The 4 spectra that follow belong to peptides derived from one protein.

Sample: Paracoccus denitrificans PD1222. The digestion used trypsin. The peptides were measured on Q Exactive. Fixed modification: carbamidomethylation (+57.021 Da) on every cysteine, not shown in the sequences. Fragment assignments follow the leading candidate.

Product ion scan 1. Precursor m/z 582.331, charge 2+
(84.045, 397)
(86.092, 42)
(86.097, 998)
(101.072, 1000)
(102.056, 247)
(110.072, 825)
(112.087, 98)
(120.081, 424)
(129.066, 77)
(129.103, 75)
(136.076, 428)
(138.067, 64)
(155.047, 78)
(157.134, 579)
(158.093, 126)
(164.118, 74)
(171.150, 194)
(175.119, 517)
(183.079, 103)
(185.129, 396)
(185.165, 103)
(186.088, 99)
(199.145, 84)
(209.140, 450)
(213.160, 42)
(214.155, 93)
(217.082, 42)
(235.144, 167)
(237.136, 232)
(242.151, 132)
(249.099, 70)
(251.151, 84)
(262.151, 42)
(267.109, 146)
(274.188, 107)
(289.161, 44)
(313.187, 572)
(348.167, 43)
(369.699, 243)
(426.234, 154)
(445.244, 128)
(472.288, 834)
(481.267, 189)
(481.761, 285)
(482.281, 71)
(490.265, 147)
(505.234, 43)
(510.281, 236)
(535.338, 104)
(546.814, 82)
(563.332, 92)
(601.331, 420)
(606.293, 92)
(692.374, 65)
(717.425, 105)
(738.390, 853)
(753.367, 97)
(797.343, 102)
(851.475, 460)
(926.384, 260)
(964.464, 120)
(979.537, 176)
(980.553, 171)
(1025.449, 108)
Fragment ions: {"imm Q": 101.072, "imm L/I": 86.097, "y6": 738.390, "y4": 472.288, "imm H": 110.072, "a2": 157.134, "b3": 313.187, "y1": 175.119, "y7": 851.475, "y5": 601.331, "imm E-H2O": 84.045, "b2": 185.129, "y8-NH3 2+": 481.761, "imm E": 102.056, "y6 2+": 369.699, "y8-H2O 2+": 481.267, "y8": 979.537, "int HE": 267.109, "int LQ": 242.151, "y1-NH3": 158.093, "a5": 535.338, "imm R-NH3": 112.087, "int LQ-CO": 214.155, "b5": 563.332, "int LH": 251.151, "y9 2+": 546.814, "int HE-H2O": 249.099, "b6": 692.374}
Possible identities: {"ALQLHEPSLR": "very strong, 99%"}

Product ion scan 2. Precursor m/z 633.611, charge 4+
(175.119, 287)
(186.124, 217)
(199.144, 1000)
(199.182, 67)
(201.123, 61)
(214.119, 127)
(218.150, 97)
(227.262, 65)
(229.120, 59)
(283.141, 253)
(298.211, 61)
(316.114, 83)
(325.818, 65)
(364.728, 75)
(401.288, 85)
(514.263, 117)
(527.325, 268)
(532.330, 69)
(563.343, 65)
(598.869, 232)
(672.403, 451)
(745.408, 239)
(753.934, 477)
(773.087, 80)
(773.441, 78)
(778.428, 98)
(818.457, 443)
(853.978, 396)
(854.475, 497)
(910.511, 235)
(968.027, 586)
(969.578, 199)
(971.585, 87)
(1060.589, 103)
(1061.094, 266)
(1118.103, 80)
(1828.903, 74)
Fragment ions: {"b2": 199.144, "y16 2+": 968.027, "y14 2+ M+1": 854.475, "y12 2+": 753.934, "y11 2+": 672.403, "y13 2+": 818.457, "y14 2+": 853.978, "y1": 175.119, "y19 3+": 745.408, "y15 2+": 910.511, "y10 2+": 598.869, "int GK": 186.124, "y8": 969.578, "int VN": 214.119, "y18 2+": 1060.589, "y20 3+": 778.428, "y3": 401.288, "y4": 532.330, "y9 2+": 563.343, "b3": 298.211, "int DI-CO": 201.123, "int DI": 229.120}
Possible identities: {"VVVNGKDIAEYFARPVLQMILR": "very strong, 99%"}

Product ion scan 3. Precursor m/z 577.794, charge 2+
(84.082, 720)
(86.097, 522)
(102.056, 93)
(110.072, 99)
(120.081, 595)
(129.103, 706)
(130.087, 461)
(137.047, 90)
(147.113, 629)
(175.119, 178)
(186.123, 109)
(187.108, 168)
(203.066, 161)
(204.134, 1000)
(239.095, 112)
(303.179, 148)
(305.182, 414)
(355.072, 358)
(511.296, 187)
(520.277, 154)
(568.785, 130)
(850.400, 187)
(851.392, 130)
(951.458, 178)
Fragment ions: {"y2": 204.134, "imm K-NH3": 84.082, "y1-H2O": 129.103, "y1": 147.113, "imm L/I": 86.097, "y1-NH3": 130.087, "y3": 305.182, "b8": 850.400, "b9": 951.458, "y2-NH3": 187.108, "b2": 203.066, "y10 2+": 520.277, "parent-H2O 2+": 568.785, "y2-H2O": 186.123}
Possible identities: {"DSLGRSYATGK": "very strong, 99%"}

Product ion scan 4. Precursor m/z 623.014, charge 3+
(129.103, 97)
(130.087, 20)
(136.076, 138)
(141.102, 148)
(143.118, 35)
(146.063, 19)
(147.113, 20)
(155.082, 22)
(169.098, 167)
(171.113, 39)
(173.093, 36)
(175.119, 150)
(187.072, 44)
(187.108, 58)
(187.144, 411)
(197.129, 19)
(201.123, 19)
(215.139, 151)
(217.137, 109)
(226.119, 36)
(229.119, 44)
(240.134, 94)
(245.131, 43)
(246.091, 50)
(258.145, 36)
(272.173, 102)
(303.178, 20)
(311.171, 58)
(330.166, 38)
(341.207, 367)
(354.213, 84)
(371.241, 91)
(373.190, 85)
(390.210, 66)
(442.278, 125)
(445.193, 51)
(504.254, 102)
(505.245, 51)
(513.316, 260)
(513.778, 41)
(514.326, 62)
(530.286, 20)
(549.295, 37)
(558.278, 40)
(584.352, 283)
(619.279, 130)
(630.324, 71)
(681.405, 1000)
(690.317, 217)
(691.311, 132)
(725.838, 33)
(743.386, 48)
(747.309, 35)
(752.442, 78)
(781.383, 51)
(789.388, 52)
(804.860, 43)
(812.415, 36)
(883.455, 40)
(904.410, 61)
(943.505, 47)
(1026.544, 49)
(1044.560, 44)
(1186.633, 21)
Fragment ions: {"y7": 681.405, "a2": 187.144, "y7 2+": 341.207, "y6": 584.352, "y5": 513.316, "int AP": 169.098, "b2": 215.139, "y1": 175.119, "int AP-CO": 141.102, "y4": 442.278, "int AAP": 240.134, "y3": 371.241, "y3-NH3": 354.213, "y8": 752.442, "int SV": 187.108, "int AAPA": 311.171, "b4": 445.193, "b10-H2O": 1026.544, "b9": 943.505, "int LD": 229.119, "b10": 1044.560, "b10-H2O 2+": 513.778, "b5": 558.278, "int VA": 171.113, "b3": 330.166, "b11-H2O 2+": 549.295, "int SVA": 258.145, "int AT": 173.093, "int VA-CO": 143.118, "int AT-H2O": 155.082, "b12": 1186.633, "a5": 530.286, "int LD-CO": 201.123, "b2-H2O": 197.129}
Possible identities: {"TLDDLKSVATAAPAAAPVR": "very strong, 99%"}
Another precursor seems to contribute: MIQMQTNLDVADNSGAR [z=3] - b2 245.131, y3 303.178, b3 373.190, y4 390.210, y5 504.254, y6 619.279, y7 690.317, y8 789.388, y9 904.410

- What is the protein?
  Small ribosomal subunit protein uS9 (rpsI, A1B6B0).

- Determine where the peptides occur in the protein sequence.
  TLDDLKSVATAAPAAAPVR (7-25), DSLGRSYATGK (30-40), VVVNGKDIAEYFARPVLQMILR (57-78), ALQLHEPSLR (115-124).

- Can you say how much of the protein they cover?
  39% coverage, from 62 of 159 residues.